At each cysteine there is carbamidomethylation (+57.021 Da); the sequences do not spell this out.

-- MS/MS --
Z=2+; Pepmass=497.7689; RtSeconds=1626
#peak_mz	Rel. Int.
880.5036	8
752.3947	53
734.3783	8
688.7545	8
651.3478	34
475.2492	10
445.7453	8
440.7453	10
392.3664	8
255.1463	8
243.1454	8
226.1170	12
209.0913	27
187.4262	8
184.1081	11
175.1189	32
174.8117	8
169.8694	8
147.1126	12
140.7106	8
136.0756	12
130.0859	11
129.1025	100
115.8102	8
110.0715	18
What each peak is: nothing assigned
Hits: not identified

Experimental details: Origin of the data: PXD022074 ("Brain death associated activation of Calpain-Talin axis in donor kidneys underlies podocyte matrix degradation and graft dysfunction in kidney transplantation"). Source species: Homo sapiens. Sample details: run type: fraction series; material: kidney cortex biopsy, pooled; fraction: gel slice 22. The protein sample was treated with trypsin for digestion. The data come from Q Exactive HF.